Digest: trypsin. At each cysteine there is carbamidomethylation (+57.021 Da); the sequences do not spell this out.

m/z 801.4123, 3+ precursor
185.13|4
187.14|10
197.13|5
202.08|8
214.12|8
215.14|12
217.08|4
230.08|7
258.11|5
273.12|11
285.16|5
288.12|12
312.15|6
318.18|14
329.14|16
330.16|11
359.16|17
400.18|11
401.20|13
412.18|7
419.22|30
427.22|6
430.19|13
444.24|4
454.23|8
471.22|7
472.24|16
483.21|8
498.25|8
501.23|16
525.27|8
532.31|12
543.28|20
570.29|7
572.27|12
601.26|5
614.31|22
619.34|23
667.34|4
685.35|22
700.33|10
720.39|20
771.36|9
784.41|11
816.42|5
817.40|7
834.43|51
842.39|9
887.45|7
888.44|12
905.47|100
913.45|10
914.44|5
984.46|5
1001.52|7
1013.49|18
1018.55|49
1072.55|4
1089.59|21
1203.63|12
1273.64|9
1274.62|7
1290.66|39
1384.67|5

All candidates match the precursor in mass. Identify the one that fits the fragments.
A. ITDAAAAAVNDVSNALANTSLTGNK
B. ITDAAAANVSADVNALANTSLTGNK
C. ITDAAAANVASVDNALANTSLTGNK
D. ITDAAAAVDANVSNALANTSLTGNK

A, ITDAAAAAVNDVSNALANTSLTGNK. b and y ions matched to peaks: 22 for A, 18 for B, 18 for C and 20 for D.

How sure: near certain, 99%
Fragment matches:
m/z 905.47: y9
m/z 834.43: y8
m/z 1018.55: y10
m/z 1290.66: y13
m/z 419.22: y4
m/z 619.34: y6
m/z 685.35: b8
m/z 614.31: b7
m/z 1089.59: y11
m/z 543.28: b6
m/z 720.39: y7
m/z 1013.49: b11
m/z 359.16: internal-TDAA
m/z 472.24: b5
m/z 329.14: internal-VND
m/z 318.18: y3
m/z 401.20: b4
m/z 888.44: y9-17
m/z 288.12: internal-TDA
m/z 1203.63: y12
m/z 532.31: y5
m/z 215.14: b2
m/z 330.16: b3
m/z 400.18: internal-AVND
m/z 784.41: b9
m/z 273.12: internal-SNA
m/z 187.14: a2
m/z 1273.64: y13-17
m/z 214.12: internal-VN
m/z 525.27: b6-18
m/z 202.08: internal-SN
m/z 454.23: b5-18
m/z 817.40: y8-17
m/z 1001.52: y21^2
m/z 230.08: internal-ND
m/z 312.15: b3-18
m/z 1384.67: b15
m/z 285.16: internal-AVN
m/z 197.13: b2-18
m/z 258.11: internal-DAA
m/z 816.42: y8-18
m/z 217.08: internal-TD
m/z 185.13: internal-AL
m/z 667.34: b8-18